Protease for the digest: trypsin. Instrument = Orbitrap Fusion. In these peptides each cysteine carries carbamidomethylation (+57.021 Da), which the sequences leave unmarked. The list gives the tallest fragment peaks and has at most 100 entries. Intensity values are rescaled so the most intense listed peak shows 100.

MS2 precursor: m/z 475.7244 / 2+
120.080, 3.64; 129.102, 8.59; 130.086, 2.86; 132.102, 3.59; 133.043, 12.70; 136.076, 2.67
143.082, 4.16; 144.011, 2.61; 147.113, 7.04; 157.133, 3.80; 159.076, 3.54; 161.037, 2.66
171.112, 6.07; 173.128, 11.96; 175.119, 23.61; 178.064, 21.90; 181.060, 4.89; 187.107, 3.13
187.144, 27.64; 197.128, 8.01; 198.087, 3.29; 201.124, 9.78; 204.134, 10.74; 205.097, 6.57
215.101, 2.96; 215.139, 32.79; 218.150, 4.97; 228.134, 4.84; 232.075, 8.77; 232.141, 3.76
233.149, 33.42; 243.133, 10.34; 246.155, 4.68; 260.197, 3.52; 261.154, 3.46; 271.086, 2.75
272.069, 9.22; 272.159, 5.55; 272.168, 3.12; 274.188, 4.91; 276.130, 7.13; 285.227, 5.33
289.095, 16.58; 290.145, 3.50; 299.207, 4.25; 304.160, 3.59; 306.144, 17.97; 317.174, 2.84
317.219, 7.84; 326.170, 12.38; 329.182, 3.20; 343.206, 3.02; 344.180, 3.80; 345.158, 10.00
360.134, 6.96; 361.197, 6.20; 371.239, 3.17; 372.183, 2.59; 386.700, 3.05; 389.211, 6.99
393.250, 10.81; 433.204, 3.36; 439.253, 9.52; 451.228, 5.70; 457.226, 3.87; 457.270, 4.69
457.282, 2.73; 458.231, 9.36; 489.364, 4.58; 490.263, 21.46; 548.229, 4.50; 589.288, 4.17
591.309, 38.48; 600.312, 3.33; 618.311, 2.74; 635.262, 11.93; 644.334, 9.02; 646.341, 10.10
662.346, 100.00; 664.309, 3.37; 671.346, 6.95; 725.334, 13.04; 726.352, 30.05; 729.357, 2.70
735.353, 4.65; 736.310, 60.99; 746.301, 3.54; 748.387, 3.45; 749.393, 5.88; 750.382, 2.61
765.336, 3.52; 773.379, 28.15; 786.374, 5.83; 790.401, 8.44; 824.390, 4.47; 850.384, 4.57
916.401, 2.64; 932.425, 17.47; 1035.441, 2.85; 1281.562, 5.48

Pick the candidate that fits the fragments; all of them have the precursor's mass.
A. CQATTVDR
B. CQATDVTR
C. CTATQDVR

It's A: CQATTVDR.

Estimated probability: 0.90
Ion assignments:
y1+ 175.119
y2+ 290.145
y3+ 389.211
y4+ 490.263
y5+ 591.309
y6+ 662.346
y7+ 790.401
b2+ 289.095
b3+ 360.134
y3-NH3+ 372.183
y6-H2O+ 644.334
y7-NH3+ 773.379
y7-H2O++ 386.700
b2-H2O+ 271.086
b2-NH3+ 272.069
a1+ 133.043